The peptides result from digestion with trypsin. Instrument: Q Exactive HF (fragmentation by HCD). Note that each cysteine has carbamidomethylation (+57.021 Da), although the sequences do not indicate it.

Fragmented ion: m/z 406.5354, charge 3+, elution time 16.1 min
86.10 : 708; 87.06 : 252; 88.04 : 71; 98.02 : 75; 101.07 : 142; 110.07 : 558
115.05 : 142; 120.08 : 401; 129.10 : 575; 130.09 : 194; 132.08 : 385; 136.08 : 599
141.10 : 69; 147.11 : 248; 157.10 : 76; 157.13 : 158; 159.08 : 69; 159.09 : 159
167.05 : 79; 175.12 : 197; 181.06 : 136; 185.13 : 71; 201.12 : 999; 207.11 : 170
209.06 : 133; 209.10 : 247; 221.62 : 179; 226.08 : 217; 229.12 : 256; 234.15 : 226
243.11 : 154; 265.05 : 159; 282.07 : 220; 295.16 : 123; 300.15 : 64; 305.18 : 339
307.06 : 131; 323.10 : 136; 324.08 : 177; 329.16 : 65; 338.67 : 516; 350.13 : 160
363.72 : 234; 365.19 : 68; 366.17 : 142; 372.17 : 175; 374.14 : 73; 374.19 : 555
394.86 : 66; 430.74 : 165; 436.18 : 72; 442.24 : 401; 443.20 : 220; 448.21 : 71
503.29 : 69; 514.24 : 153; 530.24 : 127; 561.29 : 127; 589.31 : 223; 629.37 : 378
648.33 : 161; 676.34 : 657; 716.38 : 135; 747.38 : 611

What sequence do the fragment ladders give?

The neutral mass of the precursor (m/z 406.5354, 3+) is 1216.584 Da.

y ions read from the C-terminal end; the starting point is water plus a proton (19.018):
y1 147.11: +128.09 = K
y2 234.15: +87.04 = S
y3 305.18: +71.03 = A
y4 442.24: +137.06 = H
y5 589.31: +147.07 = F
y6 676.34: +87.03 = S
y7 747.38: +71.04 = A
Intact peptide (MH+) less the final y ion: 470.21 = unidentified residues

From these steps alone: <470.21>ASFHASK.

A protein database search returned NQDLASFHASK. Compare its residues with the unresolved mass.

Gap 470.21 -> NQDL (470.213)
Its calculated mass is 1216.584 Da, and the precursor gives 1216.584.

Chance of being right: 99%
Annotation: 147.11: y1; 234.15: y2; 305.18: y3; 442.24: y4; 221.62: y4 2+; 589.31: y5; 295.16: y5 2+; 676.34: y6; 338.67: y6 2+; 747.38: y7; 374.19: y7 2+; 430.74: y8 2+; 243.11: b2; 129.10: y1-H2O; 130.09: y1-NH3; 365.19: y7-H2O 2+; 226.08: b2-NH3; 87.06: a1; 157.13: int LA-CO; 159.08: int AS; 185.13: int LA; 201.12: int DL-CO; 209.10: int HA; 229.12: int DL; 300.15: int DLA; 372.17: int SFH; 86.10: immonium L/I; 88.04: immonium D; 101.07: immonium Q; 110.07: immonium H; 120.08: immonium F